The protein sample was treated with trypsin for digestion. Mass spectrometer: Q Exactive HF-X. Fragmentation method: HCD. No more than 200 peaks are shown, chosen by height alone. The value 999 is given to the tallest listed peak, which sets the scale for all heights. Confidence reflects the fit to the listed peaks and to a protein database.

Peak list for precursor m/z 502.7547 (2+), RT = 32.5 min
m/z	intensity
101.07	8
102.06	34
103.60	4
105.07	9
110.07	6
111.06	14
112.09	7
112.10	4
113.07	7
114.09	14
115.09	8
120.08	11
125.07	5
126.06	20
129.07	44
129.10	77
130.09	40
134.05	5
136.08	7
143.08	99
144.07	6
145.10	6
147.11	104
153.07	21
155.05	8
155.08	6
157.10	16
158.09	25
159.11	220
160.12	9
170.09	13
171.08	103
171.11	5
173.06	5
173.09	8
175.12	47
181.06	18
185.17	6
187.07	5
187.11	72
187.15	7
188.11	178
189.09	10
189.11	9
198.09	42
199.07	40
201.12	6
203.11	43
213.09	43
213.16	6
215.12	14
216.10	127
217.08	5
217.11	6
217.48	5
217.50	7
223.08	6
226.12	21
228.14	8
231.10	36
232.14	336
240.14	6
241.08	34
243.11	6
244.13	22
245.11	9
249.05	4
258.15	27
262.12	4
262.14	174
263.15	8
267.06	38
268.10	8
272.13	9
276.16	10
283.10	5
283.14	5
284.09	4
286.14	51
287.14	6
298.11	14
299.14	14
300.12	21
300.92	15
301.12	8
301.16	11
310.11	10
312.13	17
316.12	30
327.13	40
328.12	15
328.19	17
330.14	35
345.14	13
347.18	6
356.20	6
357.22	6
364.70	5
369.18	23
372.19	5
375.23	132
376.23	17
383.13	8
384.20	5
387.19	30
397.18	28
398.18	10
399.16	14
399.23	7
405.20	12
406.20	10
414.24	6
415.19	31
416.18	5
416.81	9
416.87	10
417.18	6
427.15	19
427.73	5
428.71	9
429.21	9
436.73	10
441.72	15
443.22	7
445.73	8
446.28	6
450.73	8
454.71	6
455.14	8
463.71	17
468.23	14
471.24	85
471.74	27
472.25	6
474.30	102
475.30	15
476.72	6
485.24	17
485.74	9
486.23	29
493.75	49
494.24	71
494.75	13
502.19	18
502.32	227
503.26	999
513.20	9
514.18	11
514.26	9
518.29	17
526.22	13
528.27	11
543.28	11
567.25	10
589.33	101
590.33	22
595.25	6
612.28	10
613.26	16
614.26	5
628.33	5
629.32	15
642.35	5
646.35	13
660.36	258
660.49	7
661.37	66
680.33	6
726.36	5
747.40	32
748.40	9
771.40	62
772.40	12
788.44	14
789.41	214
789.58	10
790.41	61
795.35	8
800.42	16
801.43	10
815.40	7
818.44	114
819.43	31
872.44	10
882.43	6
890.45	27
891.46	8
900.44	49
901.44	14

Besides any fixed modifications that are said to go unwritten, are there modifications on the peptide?
Nope.

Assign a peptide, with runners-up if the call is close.
NTEADVLDK
Chance of being right: 99%
Competing matches: none close

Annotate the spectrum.
y(1) at 147.11 | y(2) at 262.14 | y(3) at 375.23 | y(4) at 474.30 | y(5) at 589.33 | y(6) at 660.36 | y(7) at 789.41 | y(8) at 890.45 | y(8)^2+ at 445.73 | b(2) at 216.10 | b(3) at 345.14 | b(4) at 416.18 | y(1)-18 at 129.10 | y(1)-17 at 130.09 | y(2)-18 at 244.13 | y(2)-17 at 245.11 | y(3)-18 at 357.22 | y(6)-18 at 642.35 | y(7)-18 at 771.40 | y(8)-18 at 872.44 | y(8)-18^2+ at 436.73 | b(2)-18 at 198.09 | b(2)-17 at 199.07 | b(3)-18 at 327.13 | b(3)-17 at 328.12 | b(4)-17 at 399.16 | b(5)-18 at 513.20 | b(5)-17 at 514.18 | b(6)-17 at 613.26 | a(2) at 188.11 | prec-18^2+ at 493.75 | prec-17^2+ at 494.24 | internal-VL-28 at 185.17 | internal-AD at 187.07 | internal-TE-28 at 203.11 | internal-TE-18 at 213.09 | internal-VL at 213.16 | internal-TE at 231.10 | internal-ADV at 286.14 | internal-EAD-18 at 298.11 | internal-EAD at 316.12 | internal-DVL at 328.19 | internal-ADVL at 399.23 | internal-EADV at 415.19 | internal-DVLD at 443.22 | E immonium at 102.06 | a(2) isotope at 189.11 | b(2) isotope at 217.11 | y(2) isotope at 263.15 | y(3) isotope at 376.23 | y(4) isotope at 475.30 | prec-17^2+ isotope at 494.75 | y(5) isotope at 590.33 | b(6)-17 isotope at 614.26 | y(6) isotope at 661.37 | y(7)-18 isotope at 772.40 | y(7) isotope at 790.41 | y(8) isotope at 891.46

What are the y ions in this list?
y1, y2, y3, y4, y5, y6, y7 and y8.

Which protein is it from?
YdhG-like domain-containing protein (KIJ07_01085, A0ABS7V0X7, Leuconostoc gelidum), residues 27 to 35; the same sequence is also encoded elsewhere (other genes: 2).

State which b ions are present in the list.
b2, b3 and b4.

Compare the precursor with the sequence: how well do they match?
The expected m/z is 502.7484, making the error +12.6 ppm.